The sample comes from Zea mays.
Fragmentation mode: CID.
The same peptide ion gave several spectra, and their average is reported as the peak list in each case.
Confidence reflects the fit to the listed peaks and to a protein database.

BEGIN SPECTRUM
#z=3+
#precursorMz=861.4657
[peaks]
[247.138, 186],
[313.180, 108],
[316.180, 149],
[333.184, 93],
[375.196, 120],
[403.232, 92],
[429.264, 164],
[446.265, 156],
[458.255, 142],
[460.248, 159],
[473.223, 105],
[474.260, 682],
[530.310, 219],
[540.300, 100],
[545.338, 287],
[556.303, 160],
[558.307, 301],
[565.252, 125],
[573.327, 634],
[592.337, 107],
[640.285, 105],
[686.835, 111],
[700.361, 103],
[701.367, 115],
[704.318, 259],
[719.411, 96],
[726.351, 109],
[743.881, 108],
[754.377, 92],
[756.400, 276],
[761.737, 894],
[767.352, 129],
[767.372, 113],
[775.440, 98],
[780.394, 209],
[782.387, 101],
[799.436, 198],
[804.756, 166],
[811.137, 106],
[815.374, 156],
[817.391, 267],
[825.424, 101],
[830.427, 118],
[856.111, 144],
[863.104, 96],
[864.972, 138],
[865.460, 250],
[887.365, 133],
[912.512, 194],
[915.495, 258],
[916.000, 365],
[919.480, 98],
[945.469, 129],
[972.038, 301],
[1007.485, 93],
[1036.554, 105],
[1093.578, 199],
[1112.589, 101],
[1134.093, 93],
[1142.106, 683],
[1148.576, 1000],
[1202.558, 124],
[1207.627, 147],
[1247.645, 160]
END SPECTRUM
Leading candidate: GIEPNEITYQVLIEALVQDGKPR
P(correct): 99%
Modified residues: none
Explained intensity: 32%
Backbone bonds with an ion: 12 of 22
Order not shown by the fragments: G1-I2, Y9-Q10, V11-I13, E14-A15, Q18-R23
Peak identities: [(640.29, "b6"), (700.36, "y6"), (719.41, "y13^2"), (761.74, "y20^3"), (799.44, "y7"), (804.76, "y21^3"), (864.97, "y15^2"), (865.46, "y15^2 13C"), (912.51, "y8"), (915.50, "y16^2"), (916.00, "y16^2 13C"), (972.04, "y17^2"), (1036.55, "y18^2"), (1093.58, "y19^2"), (1112.59, "y10"), (1142.11, "y20^2")]